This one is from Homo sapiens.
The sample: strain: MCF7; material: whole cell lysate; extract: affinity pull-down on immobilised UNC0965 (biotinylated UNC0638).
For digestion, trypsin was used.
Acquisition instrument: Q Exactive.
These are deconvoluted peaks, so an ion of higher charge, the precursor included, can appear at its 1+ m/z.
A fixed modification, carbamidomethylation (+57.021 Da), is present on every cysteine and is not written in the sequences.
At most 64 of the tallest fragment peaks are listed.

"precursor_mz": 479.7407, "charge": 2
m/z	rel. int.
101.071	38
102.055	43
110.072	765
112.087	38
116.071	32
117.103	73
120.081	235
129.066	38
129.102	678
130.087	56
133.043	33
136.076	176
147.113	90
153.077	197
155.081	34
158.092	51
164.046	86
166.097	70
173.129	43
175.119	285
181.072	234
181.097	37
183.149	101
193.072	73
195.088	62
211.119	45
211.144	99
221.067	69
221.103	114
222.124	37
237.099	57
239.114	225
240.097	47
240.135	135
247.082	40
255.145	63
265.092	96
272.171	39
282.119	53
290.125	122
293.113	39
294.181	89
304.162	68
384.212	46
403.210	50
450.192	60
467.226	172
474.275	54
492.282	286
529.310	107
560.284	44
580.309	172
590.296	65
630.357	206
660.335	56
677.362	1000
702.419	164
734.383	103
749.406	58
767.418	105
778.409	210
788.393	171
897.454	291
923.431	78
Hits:
1) (+43.01)-HTPLYER, very likely, 90%
Modifications: carbamylation on the N-terminus
Calculated mass: 957.4668 Da
Precursor error: +0.0 ppm
Intensity explained: 44%
Neutral mass: 957.467 Da
Stretches of unproven order: none
Peak labels: 175.12 = y1 | 304.16 = y2 | 467.23 = y3 | 580.31 = y4 | 677.36 = y5 | 778.41 = y6 | 181.07 = b1 | 282.12 = b2 | 158.09 = y1-NH3 | 660.34 = y5-NH3 | 153.08 = a1 | 183.15 = internal PL-CO | 211.14 = internal PL | 293.11 = internal YE | 102.06 = Imm-E | 110.07 = Imm-H | 112.09 = Imm-R-NH3 | 136.08 = Imm-Y